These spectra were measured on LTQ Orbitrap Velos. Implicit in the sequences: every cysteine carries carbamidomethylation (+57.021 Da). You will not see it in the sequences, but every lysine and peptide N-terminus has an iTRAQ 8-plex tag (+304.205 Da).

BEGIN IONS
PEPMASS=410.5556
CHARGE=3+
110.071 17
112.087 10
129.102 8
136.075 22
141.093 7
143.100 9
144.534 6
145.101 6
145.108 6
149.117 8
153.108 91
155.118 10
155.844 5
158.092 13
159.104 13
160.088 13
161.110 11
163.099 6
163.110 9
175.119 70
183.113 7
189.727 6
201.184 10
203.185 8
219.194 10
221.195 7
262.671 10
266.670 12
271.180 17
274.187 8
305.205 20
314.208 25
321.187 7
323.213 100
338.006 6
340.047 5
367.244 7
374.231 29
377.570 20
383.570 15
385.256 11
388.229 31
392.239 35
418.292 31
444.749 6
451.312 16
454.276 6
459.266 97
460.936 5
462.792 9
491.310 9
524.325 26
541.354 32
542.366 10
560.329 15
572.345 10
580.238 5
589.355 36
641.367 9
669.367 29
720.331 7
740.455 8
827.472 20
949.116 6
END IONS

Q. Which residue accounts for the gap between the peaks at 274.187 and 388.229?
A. The residue matching the gap of 114.042 is asparagine (N), residue mass 114.043.

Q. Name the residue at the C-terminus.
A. Arginine, symbol R.

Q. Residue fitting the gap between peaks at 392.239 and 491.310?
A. The gap comes to 99.071. The residue that fits is valine (V), residue mass 99.068.

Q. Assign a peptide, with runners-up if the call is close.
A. SVS[Phospho]LANVR
Assignment confidence: 0.99

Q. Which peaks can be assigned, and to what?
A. 112.09 = R-NH3 immonium, 158.09 = y1-NH3, 175.12 = y1, 274.19 = y2, 321.19 = y6-H3PO4(2+), 388.23 = y3, 392.24 = b1, 459.27 = y4, 491.31 = b2, 560.33 = b3-H3PO4, 572.35 = y5, 641.37 = y6-H3PO4

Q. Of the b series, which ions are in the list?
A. b1 and b2.